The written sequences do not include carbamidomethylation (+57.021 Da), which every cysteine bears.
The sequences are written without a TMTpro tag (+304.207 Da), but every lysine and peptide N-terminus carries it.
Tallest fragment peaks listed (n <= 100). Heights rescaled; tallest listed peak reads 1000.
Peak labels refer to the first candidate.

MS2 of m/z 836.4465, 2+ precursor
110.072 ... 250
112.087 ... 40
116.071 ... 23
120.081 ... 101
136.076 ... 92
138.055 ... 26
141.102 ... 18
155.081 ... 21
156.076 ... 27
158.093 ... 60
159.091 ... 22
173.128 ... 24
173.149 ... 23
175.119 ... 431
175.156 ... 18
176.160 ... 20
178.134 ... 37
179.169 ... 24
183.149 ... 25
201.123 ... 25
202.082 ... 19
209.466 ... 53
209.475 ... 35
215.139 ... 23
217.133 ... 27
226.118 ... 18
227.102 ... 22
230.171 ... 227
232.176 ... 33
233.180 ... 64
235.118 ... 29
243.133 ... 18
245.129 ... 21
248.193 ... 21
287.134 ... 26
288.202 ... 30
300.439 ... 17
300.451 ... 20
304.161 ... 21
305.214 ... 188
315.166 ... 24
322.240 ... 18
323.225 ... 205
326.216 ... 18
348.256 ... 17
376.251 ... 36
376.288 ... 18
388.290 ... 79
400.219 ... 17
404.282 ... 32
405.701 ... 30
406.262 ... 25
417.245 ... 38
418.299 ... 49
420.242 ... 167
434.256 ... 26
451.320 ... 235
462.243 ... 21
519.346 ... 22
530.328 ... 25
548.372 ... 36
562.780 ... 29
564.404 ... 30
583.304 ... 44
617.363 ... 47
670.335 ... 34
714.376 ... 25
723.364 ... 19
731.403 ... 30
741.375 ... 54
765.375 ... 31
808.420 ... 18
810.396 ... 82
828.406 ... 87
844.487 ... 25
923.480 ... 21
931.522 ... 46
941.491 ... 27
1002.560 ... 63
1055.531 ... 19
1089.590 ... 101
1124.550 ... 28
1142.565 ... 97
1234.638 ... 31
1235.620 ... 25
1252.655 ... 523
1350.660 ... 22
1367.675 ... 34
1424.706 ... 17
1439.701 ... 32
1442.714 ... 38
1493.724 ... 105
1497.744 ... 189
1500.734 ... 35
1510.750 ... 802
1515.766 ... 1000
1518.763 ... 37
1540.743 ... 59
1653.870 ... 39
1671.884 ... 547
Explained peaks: 112.087 = Imm-R-NH3 | 136.076 = Imm-Y | 158.093 = y1-NH3 | 175.119 = y1 | 287.134 = y2-NH3 | 304.161 = y2 | 305.214 = intact tag | 315.166 = internal-SIN | 400.219 = y3-NH3 | 417.245 = y3 | 420.242 = b1 | 530.328 = y4 | 583.304 = b2 | 617.363 = y5 | 670.335 = b3 | 714.376 = y6-NH3 | 723.364 = b4-H2O | 731.403 = y6 | 741.375 = b4 | 810.396 = b5-H2O | 828.406 = b5 | 844.487 = y7 | 923.480 = b6-H2O | 931.522 = y8 | 941.491 = b6 | 1002.560 = y9 | 1055.531 = b7 | 1089.590 = y10 | 1124.550 = b8-H2O | 1142.565 = b8 | 1234.638 = y11-H2O | 1235.620 = y11-NH3 | 1252.655 = y11 | 1671.884 = prec
Possible sequences:
* DYSASINSLLER (prob. 0.99)
Modifications: only the fixed ones
Elemental formula: C66[13C]7H119N17[15N]2O25
Theoretical neutral mass: 1670.8800 Da
Precursor error: -0.9 ppm
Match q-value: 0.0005
Source protein: Nesprin-2 (SYNE2, Q8WXH0)
Residues the ladder does not order: none

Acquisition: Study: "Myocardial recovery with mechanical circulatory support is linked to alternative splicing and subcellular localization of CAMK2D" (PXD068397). The sample was prepared from Homo sapiens. Cleaved with trypsin. Analysis was carried out on Q Exactive HF-X. Multiply charged fragments may be listed at their singly charged m/z, since the data were charge-deconvoluted.